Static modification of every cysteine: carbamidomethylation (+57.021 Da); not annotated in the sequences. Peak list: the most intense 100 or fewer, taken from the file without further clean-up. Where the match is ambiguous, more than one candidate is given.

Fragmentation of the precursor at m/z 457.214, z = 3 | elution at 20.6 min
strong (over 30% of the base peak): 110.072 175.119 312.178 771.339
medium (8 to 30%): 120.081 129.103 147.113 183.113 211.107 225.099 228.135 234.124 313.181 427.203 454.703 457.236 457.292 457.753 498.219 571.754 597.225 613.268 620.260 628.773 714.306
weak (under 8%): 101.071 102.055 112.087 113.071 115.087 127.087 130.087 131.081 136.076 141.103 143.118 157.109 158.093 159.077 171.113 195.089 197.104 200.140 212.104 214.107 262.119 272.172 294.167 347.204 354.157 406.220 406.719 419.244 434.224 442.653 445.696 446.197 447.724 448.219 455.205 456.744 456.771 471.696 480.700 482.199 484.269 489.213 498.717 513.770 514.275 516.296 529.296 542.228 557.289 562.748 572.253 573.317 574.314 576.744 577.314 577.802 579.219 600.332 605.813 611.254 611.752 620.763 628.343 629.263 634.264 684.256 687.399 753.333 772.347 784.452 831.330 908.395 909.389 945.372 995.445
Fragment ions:
175.119 y1 +R
312.178 y2 +H
427.203 y3 +D
214.107 y3^2+
542.228 y4 +D
613.268 y5 +A
771.339 y7 +GT
908.395 y8 +H
454.703 y8^2+
498.219 y9^2+ +S
571.754 y10^2+ +F
628.773 y11^2+ +N
228.135 b2 +LN
157.109 y1-H2O
158.093 y1-NH3
294.167 y2-H2O
753.333 y7-H2O
445.696 y8-H2O^2+
489.213 y9-H2O^2+
562.748 y10-H2O^2+
620.260 y11-NH3^2+
211.107 b2-NH3
200.140 a2
347.204 a3
131.081 internal GT-CO
159.077 internal GT
195.089 internal HG
197.104 internal SH-CO
225.099 internal SH
234.124 internal NF-CO
262.119 internal NF
110.072 imm H
112.087 imm R-NH3
120.081 imm F
313.181 y2 13C
446.197 y8-H2O^2+ 13C
455.205 y8^2+ 13C
498.717 y9^2+ 13C
572.253 y10^2+ 13C
620.763 y11-NH3^2+ 13C
772.347 y7 13C
Likeliest peptide: LNFSHGTADDHR
Match probability: 99%
Chemical formula: C57H84N20O20
Share of listed intensity explained: 58%
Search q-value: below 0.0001
Measured neutral mass: 1368.620 Da

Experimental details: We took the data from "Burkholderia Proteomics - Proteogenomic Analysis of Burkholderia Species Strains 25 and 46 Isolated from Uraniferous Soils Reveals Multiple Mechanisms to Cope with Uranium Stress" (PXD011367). Derived from Burkholderia sp. H5.7(2011). The digestion used trypsin. Analysis was carried out on Q Exactive.